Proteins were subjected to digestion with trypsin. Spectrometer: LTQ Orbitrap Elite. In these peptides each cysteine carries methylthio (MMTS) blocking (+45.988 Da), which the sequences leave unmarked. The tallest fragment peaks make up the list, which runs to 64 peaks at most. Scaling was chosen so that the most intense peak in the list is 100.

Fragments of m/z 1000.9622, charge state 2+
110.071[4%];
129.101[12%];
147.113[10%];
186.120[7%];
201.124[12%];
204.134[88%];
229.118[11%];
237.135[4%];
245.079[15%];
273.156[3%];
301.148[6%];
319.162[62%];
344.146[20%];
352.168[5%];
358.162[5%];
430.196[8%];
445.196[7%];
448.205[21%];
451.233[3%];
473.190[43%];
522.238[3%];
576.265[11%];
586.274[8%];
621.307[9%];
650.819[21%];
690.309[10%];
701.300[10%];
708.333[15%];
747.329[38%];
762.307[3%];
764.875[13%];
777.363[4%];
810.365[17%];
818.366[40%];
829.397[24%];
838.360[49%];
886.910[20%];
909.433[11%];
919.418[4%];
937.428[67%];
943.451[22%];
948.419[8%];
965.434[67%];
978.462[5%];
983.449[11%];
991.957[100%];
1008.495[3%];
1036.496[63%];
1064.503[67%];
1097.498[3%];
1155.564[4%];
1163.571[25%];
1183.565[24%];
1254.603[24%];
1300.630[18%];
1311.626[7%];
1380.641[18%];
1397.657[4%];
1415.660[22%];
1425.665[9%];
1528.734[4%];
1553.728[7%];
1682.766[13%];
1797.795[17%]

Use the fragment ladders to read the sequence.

At charge 2+, a precursor m/z of 1000.9622 gives a neutral mass of 1999.910 Da.

Stepping through the y ions from the C-terminus, beginning from water plus a proton (19.018):
y1 147.113: +128.095 = K
y2 204.134: +57.021 = G
y3 319.162: +115.028 = perhaps D
y4 448.205: +129.043 = E
y5 576.265: +128.060 = Q
y6 690.309: +114.044 = N
y7 747.329: +57.020 = G
y8 818.366: +71.037 = A
y9 965.434: +147.068 = F
y10 1064.503: +99.069 = V
y11 1163.571: +99.068 = V
y12 1300.630: +137.059 = H
y13 1415.660: +115.030 = D
y14 1528.734: +113.074 = L/I
Last y ion to whole peptide (MH+): 472.18 = a gap, not read here

Reading from the N-terminal end, the b series starts at a proton (1.007):
b2 229.118: +228.111 = perhaps D + L/I, or E + V, or M + P (order unknown)
b3 344.146: +115.028 = D
b4 473.190: +129.044 = E
b5 586.274: +113.084 = L/I
b6 701.300: +115.026 = D
b7 838.360: +137.060 = H
b8 937.428: +99.068 = V
b9 1036.496: +99.068 = V
b10 1183.565: +147.069 = F
b11 1254.603: +71.038 = A
b12 1311.626: +57.023 = G
b13 1425.665: +114.039 = N
b14 1553.728: +128.063 = Q
b15 1682.766: +129.038 = E
b16 1797.795: +115.029 = perhaps D
From the last b ion up to MH+ less water: 185.11 = perhaps G + K (order unknown)

Sequence with mass gaps: [gap 228.111]DELDHVVFAGNQE[gap 115.029]GK. I and L are not distinguished.

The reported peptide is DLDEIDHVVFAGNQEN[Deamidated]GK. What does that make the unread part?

228.111 = DL (calculated 228.111)
115.029 = N[Deamidated] (calculated 115.027)
Total: 1999.912 Da calculated, 1999.910 Da from the precursor.

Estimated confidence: confident, 99%
Peak annotations: 991.957 = prec-H2O 2+, 204.134 = y2, 937.428 = b8, 965.434 = y9, 1064.503 = y10, 1036.496 = b9, 319.162 = y3, 838.360 = b7, 473.190 = b4, 818.366 = y8, 747.329 = y7, 1163.571 = y11, 1183.565 = b10, 829.397 = y15 2+, 1254.603 = b11, 943.451 = y17 2+, 1415.660 = y13, 650.819 = y12 2+, 448.205 = y4, 886.910 = y16 2+, 344.146 = b3, 1300.630 = y12, 810.365 = a7, 1797.795 = b16, 245.079 = int DE, 708.333 = y13 2+, 1682.766 = b15, 764.875 = y14 2+, 129.101 = y1-H2O, 201.124 = a2, 576.265 = y5, 909.433 = a8, 229.118 = b2, 690.309 = y6, 701.300 = b6, 147.113 = y1, 1425.665 = b13, 586.274 = b5, 430.196 = y4-H2O, 1553.728 = b14, 445.196 = a4, 1311.626 = b12, 358.162 = int LDE, 110.071 = imm(H), 1397.657 = y13-H2O, 1528.734 = y14, 237.135 = int HV, 919.418 = b8-H2O, 777.363 = b14 2+, 1155.564 = a10, 1008.495 = a9, 451.233 = int DHVV